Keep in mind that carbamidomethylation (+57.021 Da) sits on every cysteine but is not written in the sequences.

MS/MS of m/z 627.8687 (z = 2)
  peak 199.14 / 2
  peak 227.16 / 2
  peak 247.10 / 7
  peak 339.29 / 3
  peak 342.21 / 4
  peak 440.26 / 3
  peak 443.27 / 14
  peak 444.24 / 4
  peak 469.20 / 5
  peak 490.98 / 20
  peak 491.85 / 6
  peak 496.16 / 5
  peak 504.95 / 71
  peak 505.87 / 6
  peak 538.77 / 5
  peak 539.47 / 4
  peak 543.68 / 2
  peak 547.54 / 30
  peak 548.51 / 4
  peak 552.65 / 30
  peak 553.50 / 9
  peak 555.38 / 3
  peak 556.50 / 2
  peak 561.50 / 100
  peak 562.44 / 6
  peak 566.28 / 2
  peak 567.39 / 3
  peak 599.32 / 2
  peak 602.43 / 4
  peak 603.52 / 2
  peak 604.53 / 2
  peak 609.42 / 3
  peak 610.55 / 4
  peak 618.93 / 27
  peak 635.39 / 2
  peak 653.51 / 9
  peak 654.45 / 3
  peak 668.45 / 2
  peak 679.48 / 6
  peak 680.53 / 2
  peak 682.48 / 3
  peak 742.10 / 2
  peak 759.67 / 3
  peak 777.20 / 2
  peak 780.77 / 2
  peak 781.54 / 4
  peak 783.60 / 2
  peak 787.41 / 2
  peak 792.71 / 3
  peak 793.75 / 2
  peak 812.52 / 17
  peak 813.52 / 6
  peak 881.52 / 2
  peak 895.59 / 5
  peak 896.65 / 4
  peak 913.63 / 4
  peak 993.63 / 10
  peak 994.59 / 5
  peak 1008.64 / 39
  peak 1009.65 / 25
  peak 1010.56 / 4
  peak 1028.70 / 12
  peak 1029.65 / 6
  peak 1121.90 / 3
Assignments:
247.10 → y2+
602.43 → y5+
812.52 → y7+
913.63 → y8+
1028.70 → y9+
227.16 → b2+
443.27 → b4+
653.51 → b6+
781.54 → b7+
1008.64 → b9+
504.95 → b9++
561.50 → b10++
635.39 → b6-H2O+
199.14 → a2+
618.93 → parent-H2O++
444.24 → b4+ 13C
603.52 → y5+ 13C
654.45 → b6+ 13C
813.52 → y7+ 13C
1009.65 → b9+ 13C
1029.65 → y9+ 13C
Rank 1: LLDTPIKNLLD
Estimated probability: 0.99
Alternative assignments: -
Chemical formula: C57H99N13O18
Calculated mass: 1253.7231 Da
Protein: Methylcytosine dioxygenase TET2 (TET2, Q6N021)
Organism: Homo sapiens
Precursor neutral mass: 1253.723 Da
Termini: one end was not made by the enzyme
Order not fixed by the main ion series: P5-I6, N8-L9

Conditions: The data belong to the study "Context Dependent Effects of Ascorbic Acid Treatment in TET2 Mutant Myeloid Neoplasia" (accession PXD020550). Biological source: Homo sapiens. The proteins had been digested by trypsin. Setup: LTQ Orbitrap Elite, CID. Fragment m/z values are accurate only to about 0.5.